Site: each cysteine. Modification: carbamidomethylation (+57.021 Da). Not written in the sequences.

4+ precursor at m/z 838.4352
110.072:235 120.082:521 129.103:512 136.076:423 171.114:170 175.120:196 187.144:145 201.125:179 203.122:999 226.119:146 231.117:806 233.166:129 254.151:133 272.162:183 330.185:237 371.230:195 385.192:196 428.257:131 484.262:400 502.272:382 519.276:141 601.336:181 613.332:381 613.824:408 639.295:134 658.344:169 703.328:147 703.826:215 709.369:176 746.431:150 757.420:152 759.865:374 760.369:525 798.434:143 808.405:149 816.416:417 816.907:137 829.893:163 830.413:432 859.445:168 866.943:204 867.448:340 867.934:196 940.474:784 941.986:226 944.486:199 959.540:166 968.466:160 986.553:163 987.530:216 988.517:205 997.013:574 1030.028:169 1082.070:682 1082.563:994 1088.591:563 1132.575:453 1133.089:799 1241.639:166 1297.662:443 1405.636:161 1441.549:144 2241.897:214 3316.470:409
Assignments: y4 519.276, y11 2+ 639.295, y13 +GA 1405.636, y13 2+ 703.328, y14 2+ +L 759.865, y15 2+ +L 816.416, y16 2+ +T 866.943, y17 2+ +F 940.474, y18 2+ +I 997.013, y20 2+ +GI 1082.070, y21 2+ +T 1132.575, y24 2+ +N[+0.9840]SQ 1297.662, b2 +MV 231.117, b3 +V 330.185, b5 +TA 502.272, b6 +V 601.336, b8 +GV 757.420, b29 3+ 987.530, y1-H2O 129.103, b5-H2O 484.262, a2 203.122, AV internal 171.114, VT internal 201.125, VTA-H2O internal 254.151, VTA internal 272.162, VVTA internal 371.230, immonium F 120.082, y13 2+ isotope 703.826, y14 2+ isotope 760.369, y16 2+ isotope 867.448, y20 2+ isotope 1082.563
Peptide: MVVTAVGVN[+0.9840]SQTGIIFTLLGAGGEEEEKKDEK
Probability: 60%
Next best: MVVTAVGVNSQ[+0.9840]TGIIFTLLGAGGEEEEKKDEK (25%); MVVTAVGVNSQTGIIFTLLGAGGEEEEKKDEK with an M+1 precursor (15%)
Protein: Plasma membrane calcium-transporting ATPase 1 (ATP2B1, P20020)
Measured neutral mass: 3349.712 Da

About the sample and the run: Sample species: Homo sapiens. The proteins had been digested by trypsin. Spectra were acquired by HCD fragmentation.